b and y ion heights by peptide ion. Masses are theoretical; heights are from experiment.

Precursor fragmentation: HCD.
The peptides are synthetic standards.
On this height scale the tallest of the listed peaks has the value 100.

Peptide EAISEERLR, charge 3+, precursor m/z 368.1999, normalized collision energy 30
	peak 175.1190 8 y1
	peak 222.6557 4 y3^2
	peak 287.1770 15 y4^2
	peak 288.2030 1 y2
	peak 351.6983 6 y5^2
	peak 395.2143 100 y6^2
	peak 451.7563 30 y7^2
	peak 487.2749 7 y8^2

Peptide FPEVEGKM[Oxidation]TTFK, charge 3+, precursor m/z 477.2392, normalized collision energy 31
	peak 147.1128 33 y1
	peak 245.1284 10 b2
	peak 294.1812 15 y2
	peak 322.1596 1 y5^2
	peak 374.1711 5 b3
	peak 386.2071 3 y6^2
	peak 395.2289 7 y3
	peak 414.7178 23 y7^2
	peak 473.2395 3 b4
	peak 479.2391 13 y8^2
	peak 496.2766 13 y4
	peak 518.2444 1 b9^2
	peak 528.7733 30 y9^2
	peak 568.7682 2 b10^2
	peak 593.2946 38 y10^2
	peak 602.2820 3 b5
	peak 641.8210 100 y11^2
	peak 643.3120 16 y5
	peak 659.3035 2 b6
	peak 771.4069 2 y6
	peak 787.3985 3 b7
	peak 828.4284 18 y7
	peak 957.4710 18 y8
	peak 1056.5394 13 y9
	peak 1136.5293 1 b10
	peak 1185.5820 3 y10

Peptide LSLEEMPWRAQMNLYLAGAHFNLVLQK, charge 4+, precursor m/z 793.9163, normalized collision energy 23
	peak 201.1234 36 b2
	peak 443.2500 14 b4
	peak 703.3331 7 b6
	peak 737.4142 14 y13^2
	peak 824.1107 100 y21^3
	peak 867.7909 43 y22^3
	peak 910.8051 57 y23^3
	peak 953.8193 50 y24^3
	peak 991.5140 50 y25^3
	peak 1020.5247 36 y26^3

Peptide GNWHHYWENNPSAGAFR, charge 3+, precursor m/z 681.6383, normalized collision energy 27
	peak 172.0717 3 b2
	peak 175.1190 6 y1
	peak 322.1874 3 y2
	peak 353.1876 45 y7^2
	peak 393.2245 2 y3
	peak 450.2459 19 y4
	peak 491.2094 10 b7^2
	peak 495.2099 5 b4
	peak 521.2831 22 y5
	peak 555.7307 16 b8^2
	peak 608.3151 26 y6
	peak 612.7521 22 b9^2
	peak 624.7914 2 y11^2
	peak 632.2688 8 b5
	peak 669.7736 49 b10^2
	peak 705.3679 100 y7
	peak 718.3000 3 b11^2
	peak 774.8525 4 y13^2
	peak 795.3322 13 b6
	peak 819.4108 10 y8
	peak 933.4537 12 y9
	peak 981.4114 9 b7
	peak 1062.4963 5 y10
	peak 1110.4540 6 b8
	peak 1224.4969 6 b9
	peak 1338.5399 7 b10

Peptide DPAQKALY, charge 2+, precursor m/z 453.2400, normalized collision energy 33
	peak 182.0812 100 y1
	peak 213.0870 39 b2
	peak 284.1241 23 b3
	peak 295.1652 17 y2
	peak 306.1610 4 b6^2
	peak 395.7265 48 y7^2
	peak 412.1827 20 b4
	peak 494.2973 28 y4
	peak 540.2776 9 b5
	peak 611.3148 43 b6
	peak 622.3559 16 y5
	peak 693.3930 23 y6
	peak 724.3988 11 b7

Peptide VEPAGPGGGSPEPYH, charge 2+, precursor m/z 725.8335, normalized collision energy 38
	peak 156.0768 100 y1
	peak 229.1183 22 b2
	peak 319.1401 13 y2
	peak 326.1711 2 b3
	peak 416.1928 68 y3
	peak 454.2296 2 b5
	peak 499.2223 19 y10^2
	peak 527.7331 7 y11^2
	peak 545.2354 3 y4
	peak 563.2516 6 y12^2
	peak 611.7780 7 y13^2
	peak 642.2882 23 y5
	peak 729.3203 5 y6
	peak 786.3417 4 y7
	peak 843.3632 8 y8
	peak 900.3846 14 y9
	peak 997.4374 12 y10
	peak 1054.4589 12 y11
	peak 1125.4960 6 y12
	peak 1222.5487 4 y13